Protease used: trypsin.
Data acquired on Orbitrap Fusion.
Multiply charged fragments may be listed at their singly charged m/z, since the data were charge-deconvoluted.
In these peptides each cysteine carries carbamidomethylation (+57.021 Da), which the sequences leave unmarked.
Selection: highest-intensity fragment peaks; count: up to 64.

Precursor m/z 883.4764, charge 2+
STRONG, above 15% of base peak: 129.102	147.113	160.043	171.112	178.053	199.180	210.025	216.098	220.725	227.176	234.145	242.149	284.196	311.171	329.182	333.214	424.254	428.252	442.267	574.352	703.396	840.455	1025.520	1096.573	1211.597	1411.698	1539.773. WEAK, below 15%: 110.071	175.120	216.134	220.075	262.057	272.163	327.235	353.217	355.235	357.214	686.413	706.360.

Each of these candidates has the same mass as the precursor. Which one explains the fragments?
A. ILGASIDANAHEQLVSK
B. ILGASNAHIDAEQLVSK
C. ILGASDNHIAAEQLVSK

ILGASIDANAHEQLVSK, option A. Matched b and y fragment ions: 16 for A, 12 for B and 12 for C.

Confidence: 99%
Fragment matches:
m/z 199.180: a2+
m/z 234.145: y2+
m/z 284.196: b3+
m/z 1539.773: y15+
m/z 1211.597: y11+
m/z 129.102: y1-H2O+
m/z 227.176: b2+
m/z 333.214: y3+
m/z 1411.698: y13+
m/z 1096.573: y10+
m/z 840.455: y7+
m/z 703.396: y6+
m/z 147.113: y1+
m/z 329.182: internal LGAS
m/z 424.254: b5-H2O+
m/z 1025.520: y9+
m/z 242.149: internal QL
m/z 574.352: y5+
m/z 428.252: internal QLVS
m/z 442.267: b5+
m/z 171.112: internal LG
m/z 216.098: internal GAS
m/z 355.235: b4+
m/z 706.360: y13++
m/z 110.071: immonium H
m/z 216.134: y2-H2O+